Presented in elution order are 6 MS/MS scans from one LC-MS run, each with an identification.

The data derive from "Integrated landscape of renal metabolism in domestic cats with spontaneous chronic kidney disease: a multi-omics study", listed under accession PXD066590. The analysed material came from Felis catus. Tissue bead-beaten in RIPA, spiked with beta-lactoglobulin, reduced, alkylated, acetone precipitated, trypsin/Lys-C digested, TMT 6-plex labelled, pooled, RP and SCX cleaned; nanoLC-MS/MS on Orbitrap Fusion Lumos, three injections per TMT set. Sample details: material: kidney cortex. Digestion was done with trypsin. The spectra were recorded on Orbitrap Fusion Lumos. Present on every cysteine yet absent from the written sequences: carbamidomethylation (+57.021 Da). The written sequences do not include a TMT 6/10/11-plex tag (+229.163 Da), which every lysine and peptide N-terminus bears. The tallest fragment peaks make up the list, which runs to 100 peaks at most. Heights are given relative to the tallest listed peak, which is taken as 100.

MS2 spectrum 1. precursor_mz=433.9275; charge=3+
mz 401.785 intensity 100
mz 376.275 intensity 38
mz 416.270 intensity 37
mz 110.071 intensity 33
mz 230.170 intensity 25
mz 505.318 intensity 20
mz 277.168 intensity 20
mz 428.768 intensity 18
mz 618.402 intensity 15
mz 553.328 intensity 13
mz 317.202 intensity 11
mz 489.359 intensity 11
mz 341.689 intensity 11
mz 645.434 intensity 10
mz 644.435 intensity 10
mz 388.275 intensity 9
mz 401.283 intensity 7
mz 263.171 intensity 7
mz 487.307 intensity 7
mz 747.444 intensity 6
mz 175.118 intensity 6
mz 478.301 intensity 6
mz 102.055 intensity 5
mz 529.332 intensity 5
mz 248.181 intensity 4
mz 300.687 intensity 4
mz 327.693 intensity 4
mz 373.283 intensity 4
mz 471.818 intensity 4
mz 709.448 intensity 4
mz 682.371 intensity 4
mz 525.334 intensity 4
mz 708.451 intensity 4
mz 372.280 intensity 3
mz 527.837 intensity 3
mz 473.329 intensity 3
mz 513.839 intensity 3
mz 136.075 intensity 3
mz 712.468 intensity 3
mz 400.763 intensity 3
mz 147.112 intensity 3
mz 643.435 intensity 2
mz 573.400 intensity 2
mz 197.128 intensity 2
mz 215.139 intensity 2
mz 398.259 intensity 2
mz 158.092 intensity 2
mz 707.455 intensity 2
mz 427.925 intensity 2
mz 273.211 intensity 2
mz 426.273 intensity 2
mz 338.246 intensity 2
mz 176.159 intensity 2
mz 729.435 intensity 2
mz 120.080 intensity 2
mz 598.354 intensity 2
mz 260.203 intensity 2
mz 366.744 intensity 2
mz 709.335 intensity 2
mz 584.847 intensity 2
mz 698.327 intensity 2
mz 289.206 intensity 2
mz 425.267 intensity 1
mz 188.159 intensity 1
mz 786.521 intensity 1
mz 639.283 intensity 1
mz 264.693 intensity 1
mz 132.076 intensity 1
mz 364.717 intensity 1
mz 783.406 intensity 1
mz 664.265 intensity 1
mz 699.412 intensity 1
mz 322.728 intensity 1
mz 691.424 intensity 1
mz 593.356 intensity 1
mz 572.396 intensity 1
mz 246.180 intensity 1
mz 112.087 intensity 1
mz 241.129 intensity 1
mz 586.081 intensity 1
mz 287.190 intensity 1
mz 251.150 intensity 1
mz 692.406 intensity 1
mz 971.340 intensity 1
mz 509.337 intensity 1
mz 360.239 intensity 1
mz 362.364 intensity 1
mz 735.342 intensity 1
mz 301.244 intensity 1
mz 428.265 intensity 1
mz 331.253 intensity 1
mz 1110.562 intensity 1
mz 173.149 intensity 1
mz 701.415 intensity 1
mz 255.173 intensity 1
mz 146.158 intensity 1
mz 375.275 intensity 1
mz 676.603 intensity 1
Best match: SVHELEK
Confidence in the match: 99%
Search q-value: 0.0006
Peak assignments:
* 376.28 = y1
* 416.27 = b2
* 110.07 = Imm-H
* 230.17 = intact tag
* 505.32 = y2
* 277.17 = b3^2+
* 618.40 = y3
* 553.33 = b3
* 317.20 = b1
* 341.69 = b4^2+
* 388.28 = a2
* 487.31 = y2-18
* 747.44 = y4
* 102.06 = Imm-E
* 682.37 = b4
* 525.33 = a3
* 398.26 = b2-18
* 427.93 = p-18^3+
* 729.44 = y4-18
* 289.21 = a1

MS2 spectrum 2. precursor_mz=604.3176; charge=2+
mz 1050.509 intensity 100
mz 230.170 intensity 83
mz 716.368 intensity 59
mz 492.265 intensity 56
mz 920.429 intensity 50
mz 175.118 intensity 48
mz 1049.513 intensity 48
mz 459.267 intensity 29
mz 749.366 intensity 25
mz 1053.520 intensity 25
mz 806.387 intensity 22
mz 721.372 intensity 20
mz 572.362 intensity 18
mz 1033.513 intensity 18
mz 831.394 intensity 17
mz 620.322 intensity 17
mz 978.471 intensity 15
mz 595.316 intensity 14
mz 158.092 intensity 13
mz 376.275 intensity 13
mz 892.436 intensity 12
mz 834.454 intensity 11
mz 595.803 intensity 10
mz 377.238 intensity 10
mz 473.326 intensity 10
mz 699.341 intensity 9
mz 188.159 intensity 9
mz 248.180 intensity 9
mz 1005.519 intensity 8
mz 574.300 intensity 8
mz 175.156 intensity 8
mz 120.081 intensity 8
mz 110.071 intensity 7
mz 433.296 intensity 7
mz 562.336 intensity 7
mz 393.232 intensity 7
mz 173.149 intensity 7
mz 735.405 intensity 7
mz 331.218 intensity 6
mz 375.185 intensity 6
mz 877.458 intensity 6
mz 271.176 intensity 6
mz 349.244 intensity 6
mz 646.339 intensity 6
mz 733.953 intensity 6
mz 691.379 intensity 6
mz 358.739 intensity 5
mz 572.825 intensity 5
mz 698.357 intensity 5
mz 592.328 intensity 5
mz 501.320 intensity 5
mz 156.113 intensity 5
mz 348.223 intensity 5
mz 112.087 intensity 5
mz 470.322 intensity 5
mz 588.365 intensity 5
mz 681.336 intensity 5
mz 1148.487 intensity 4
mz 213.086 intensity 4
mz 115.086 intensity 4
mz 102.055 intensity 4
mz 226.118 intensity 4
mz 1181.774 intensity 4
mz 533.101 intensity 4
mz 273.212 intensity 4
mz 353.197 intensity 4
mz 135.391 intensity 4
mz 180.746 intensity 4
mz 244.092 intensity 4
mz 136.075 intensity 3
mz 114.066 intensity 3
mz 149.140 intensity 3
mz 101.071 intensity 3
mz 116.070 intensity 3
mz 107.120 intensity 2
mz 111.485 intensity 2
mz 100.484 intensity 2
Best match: FDQEGNLR
Confidence in the match: 99%
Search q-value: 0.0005
Peak assignments:
* 230.17 = intact tag
* 716.37 = y6
* 492.27 = b2
* 920.43 = b6
* 175.12 = y1
* 459.27 = y4
* 749.37 = b4
* 806.39 = b5
* 721.37 = a4
* 1033.51 = b7
* 831.39 = y7
* 620.32 = b3
* 595.32 = p-18^2+
* 158.09 = y1-17
* 892.44 = a6
* 595.80 = p-17^2+
* 377.24 = b1
* 699.34 = y6-17
* 1005.52 = a7
* 120.08 = Imm-F
* 271.18 = y2-17
* 349.24 = a1
* 698.36 = y6-18
* 592.33 = a3
* 112.09 = Imm-R-17
* 102.06 = Imm-E
* 244.09 = int(DQ)
* 101.07 = Imm-Q

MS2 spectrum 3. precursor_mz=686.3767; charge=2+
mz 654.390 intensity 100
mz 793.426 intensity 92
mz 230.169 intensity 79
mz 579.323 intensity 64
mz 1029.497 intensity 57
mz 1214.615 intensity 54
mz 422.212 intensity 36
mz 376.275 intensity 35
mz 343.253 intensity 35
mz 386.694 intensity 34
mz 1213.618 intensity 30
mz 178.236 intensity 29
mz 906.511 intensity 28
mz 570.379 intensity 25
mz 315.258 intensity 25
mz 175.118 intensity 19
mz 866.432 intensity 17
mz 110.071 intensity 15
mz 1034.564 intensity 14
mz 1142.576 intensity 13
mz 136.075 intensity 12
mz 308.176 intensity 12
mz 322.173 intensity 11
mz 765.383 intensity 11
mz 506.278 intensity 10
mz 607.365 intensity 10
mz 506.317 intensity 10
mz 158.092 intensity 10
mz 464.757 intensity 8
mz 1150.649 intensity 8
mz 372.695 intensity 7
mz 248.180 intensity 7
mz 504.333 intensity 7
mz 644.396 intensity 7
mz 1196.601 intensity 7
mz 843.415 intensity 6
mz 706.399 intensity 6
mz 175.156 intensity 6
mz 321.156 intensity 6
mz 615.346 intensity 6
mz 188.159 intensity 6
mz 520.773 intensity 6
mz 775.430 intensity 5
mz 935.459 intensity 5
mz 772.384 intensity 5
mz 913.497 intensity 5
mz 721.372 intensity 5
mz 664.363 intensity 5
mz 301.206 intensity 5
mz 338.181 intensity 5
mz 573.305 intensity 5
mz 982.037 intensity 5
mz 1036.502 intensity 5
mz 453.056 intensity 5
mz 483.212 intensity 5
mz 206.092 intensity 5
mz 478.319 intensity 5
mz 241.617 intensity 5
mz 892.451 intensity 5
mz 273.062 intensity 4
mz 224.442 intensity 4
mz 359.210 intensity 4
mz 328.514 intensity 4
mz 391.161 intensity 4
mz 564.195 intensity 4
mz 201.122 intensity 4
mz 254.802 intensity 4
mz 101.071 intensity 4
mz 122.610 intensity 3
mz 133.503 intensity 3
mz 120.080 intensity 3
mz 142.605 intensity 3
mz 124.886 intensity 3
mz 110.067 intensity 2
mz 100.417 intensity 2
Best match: IYTADIQYR
Confidence in the match: 99%
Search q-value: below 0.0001
Peak assignments:
* 793.43 = b5
* 230.17 = intact tag
* 579.32 = y4
* 1029.50 = y8
* 343.25 = b1
* 906.51 = b6
* 315.26 = a1
* 175.12 = y1
* 866.43 = y7
* 1034.56 = b7
* 136.08 = Imm-Y
* 765.38 = y6
* 607.37 = b3
* 506.32 = b2
* 158.09 = y1-17
* 321.16 = y2-17
* 338.18 = y2
* 478.32 = a2
* 101.07 = Imm-Q

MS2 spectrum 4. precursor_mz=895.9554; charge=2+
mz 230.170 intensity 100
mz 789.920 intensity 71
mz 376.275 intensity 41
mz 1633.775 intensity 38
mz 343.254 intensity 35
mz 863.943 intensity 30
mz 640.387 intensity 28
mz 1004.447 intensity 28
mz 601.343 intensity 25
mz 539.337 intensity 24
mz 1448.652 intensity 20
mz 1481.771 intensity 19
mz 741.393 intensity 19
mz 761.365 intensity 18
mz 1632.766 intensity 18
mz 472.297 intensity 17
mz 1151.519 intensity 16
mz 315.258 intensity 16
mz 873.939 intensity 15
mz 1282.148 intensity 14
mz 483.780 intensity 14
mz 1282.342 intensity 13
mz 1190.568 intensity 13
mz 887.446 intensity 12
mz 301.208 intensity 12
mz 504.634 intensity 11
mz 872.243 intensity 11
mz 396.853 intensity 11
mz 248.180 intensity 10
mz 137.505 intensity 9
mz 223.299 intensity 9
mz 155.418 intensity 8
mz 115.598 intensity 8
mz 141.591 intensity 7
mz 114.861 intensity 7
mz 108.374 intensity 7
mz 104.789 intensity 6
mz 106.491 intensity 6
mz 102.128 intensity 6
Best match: IEECNEFTYK
Confidence in the match: 99%
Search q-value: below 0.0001
Peak assignments:
* 230.17 = intact tag
* 376.28 = y1
* 343.25 = b1
* 640.39 = y3
* 1004.45 = b6
* 601.34 = b3
* 539.34 = y2
* 1448.65 = y9
* 761.37 = b4
* 472.30 = b2
* 1151.52 = b7
* 315.26 = a1
* 1190.57 = y7
* 887.45 = p-17^2+

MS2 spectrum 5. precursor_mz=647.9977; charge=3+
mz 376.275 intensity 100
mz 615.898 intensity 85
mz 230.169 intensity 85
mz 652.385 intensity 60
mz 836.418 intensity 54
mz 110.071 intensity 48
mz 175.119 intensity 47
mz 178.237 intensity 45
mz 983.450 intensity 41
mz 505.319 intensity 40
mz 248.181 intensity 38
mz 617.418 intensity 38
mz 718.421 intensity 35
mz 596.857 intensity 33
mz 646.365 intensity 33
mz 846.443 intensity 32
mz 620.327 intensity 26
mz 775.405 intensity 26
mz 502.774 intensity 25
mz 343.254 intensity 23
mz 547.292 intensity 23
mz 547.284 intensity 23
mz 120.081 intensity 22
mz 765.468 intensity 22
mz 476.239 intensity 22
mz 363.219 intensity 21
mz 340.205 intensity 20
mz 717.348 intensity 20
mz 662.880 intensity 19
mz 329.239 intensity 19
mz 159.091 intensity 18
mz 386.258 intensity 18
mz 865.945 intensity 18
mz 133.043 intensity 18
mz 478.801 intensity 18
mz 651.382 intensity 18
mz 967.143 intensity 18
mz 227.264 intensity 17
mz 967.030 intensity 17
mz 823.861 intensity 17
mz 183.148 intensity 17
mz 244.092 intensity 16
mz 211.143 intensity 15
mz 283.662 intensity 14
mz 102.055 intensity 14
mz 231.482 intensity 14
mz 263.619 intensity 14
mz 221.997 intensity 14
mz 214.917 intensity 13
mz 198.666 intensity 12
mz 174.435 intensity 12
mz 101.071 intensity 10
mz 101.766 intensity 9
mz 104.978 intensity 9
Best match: STTTTDM(ox)IAEVGPAFR
Confidence in the match: 90%
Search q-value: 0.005
Peak assignments:
* 230.17 = intact tag
* 836.42 = b6
* 175.12 = y1
* 983.45 = b7
* 646.37 = y6
* 846.44 = y8
* 775.41 = y7
* 547.29 = y5
* 120.08 = Imm-F
* 102.06 = Imm-E

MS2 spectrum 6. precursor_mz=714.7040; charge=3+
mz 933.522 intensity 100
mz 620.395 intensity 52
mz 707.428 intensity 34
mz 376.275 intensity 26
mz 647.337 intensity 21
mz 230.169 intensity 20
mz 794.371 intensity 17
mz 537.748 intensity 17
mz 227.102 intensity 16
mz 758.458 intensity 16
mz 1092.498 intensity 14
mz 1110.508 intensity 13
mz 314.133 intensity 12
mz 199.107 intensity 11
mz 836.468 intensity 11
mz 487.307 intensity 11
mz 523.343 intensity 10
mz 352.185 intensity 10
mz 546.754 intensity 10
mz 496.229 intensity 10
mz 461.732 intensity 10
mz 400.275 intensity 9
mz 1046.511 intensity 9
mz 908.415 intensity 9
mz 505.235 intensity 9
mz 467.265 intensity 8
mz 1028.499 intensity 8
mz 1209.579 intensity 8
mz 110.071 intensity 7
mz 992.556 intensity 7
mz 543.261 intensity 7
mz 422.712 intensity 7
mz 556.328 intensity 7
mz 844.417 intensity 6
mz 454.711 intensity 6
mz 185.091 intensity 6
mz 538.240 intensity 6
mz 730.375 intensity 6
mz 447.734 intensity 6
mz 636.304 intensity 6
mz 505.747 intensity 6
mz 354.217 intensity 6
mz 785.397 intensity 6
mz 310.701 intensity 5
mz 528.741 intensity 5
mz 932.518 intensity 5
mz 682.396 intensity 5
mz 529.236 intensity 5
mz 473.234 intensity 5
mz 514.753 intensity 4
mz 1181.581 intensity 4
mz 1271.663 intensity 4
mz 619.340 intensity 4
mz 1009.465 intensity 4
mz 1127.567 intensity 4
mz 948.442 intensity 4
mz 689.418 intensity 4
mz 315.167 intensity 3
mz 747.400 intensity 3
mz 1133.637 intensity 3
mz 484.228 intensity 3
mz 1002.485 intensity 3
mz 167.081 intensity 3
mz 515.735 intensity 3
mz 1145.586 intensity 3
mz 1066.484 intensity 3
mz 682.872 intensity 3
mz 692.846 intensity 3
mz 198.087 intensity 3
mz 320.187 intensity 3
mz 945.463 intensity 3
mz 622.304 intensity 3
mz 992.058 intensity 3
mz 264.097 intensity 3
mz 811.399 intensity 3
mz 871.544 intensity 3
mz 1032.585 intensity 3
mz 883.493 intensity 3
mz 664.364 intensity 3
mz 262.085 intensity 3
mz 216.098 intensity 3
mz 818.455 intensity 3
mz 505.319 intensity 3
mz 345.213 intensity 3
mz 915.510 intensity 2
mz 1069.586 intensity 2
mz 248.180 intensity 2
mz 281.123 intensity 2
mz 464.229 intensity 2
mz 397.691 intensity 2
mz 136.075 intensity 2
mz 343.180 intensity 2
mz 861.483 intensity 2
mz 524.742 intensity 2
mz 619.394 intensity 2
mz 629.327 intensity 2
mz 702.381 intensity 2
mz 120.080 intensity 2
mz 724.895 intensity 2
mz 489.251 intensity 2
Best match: GISCM(ox)NTTVPESPFK
Confidence in the match: 99%
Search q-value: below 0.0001
Peak assignments:
* 933.52 = y6
* 620.40 = y3
* 707.43 = y4
* 376.28 = y1
* 647.34 = b4
* 230.17 = intact tag
* 794.37 = b5
* 227.10 = int(PE)
* 1092.50 = b8-18
* 1110.51 = b8
* 314.13 = int(PES)
* 199.11 = int(PE-28)
* 836.47 = y5
* 487.31 = b3
* 523.34 = y2
* 400.28 = b2
* 1046.51 = b8-64
* 908.42 = b6
* 467.27 = y6^2+
* 1209.58 = b9
* 844.42 = b6-64
* 185.09 = int(SP)
* 730.38 = b5-64
* 354.22 = y4^2+
* 310.70 = y3^2+
* 1181.58 = a9
* 619.34 = a4
* 1009.47 = b7
* 689.42 = y4-18
* 1133.64 = y8
* 167.08 = int(SP-18)
* 1145.59 = b9-64
* 198.09 = int(NT-18)
* 945.46 = b7-64
* 1032.59 = y7
* 262.09 = int(M(ox)N)
* 216.10 = int(NT)
* 818.46 = y5-18
* 345.21 = y4-18^2+
* 915.51 = y6-18
* 629.33 = b4-18
* 120.08 = Imm-F